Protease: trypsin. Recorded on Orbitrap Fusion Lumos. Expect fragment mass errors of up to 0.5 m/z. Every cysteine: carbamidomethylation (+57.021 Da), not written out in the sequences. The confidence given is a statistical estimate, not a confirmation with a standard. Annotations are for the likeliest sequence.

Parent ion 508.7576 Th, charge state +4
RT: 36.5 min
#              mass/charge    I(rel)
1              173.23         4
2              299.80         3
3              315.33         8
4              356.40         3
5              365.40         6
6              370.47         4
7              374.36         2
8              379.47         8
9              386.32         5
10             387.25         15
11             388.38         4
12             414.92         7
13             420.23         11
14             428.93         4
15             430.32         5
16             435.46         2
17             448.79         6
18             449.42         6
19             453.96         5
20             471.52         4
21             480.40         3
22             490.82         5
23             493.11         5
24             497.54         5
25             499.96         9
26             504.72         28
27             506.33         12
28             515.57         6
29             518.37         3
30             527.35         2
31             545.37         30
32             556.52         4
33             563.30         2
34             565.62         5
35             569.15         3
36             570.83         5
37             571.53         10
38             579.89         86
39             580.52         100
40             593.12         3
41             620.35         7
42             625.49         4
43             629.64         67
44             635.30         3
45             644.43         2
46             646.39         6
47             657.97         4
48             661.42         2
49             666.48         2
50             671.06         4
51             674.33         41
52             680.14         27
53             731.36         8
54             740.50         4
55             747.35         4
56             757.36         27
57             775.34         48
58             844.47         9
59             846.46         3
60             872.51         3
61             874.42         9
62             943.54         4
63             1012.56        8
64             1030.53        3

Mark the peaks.
315.33 → y3
386.32 → y4
387.25 → y10 3+
420.23 → y11 3+
430.32 → b4
506.33 → y9 2+
527.35 → b5-H2O
545.37 → b5
579.89 → y10 2+
625.49 → y6-H2O
629.64 → y11 2+
674.33 → b6
680.14 → y12 2+
740.50 → y7
757.36 → b7-H2O
775.34 → b7
874.42 → b8
943.54 → b17 2+

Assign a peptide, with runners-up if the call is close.
1. DRTGDETVFDRPKEAPAK, probability 99%